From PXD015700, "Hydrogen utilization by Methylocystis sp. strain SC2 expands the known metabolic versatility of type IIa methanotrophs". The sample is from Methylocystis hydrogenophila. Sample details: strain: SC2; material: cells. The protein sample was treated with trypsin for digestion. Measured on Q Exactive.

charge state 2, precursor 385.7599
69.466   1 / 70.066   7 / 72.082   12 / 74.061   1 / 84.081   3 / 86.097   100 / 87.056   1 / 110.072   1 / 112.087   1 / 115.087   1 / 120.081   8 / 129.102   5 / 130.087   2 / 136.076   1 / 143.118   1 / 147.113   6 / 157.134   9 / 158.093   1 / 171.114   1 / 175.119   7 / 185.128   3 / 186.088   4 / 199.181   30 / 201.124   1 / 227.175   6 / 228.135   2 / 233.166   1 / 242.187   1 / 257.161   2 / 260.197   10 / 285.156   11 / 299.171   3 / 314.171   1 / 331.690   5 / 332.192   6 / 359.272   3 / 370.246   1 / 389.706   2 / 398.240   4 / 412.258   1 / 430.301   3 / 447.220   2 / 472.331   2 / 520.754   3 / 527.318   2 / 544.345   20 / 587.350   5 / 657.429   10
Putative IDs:
- LLNAVLK | confident
Elemental formula: C36H67N9O9
Theoretical neutral mass: 769.5062 Da
Error: -1.2 ppm
Precursor neutral mass: 769.505 Da
Explained peaks:
y1	147.113
y2	260.197
y4	430.301
y5	544.345
y6	657.429
b2	227.175
b4	412.258
y1-H2O	129.102
y1-NH3	130.087
y2-H2O	242.187
y5-NH3	527.318
a2	199.181
internal-AV-CO	143.118
internal-NA-CO	158.093
internal-AV	171.114
internal-NA	186.088
internal-LN	228.135
internal-NAV	285.156
internal-LNA	299.171
internal-LNAV	398.240
immonium V	72.082
immonium K-NH3	84.081
immonium L/I	86.097
immonium N	87.056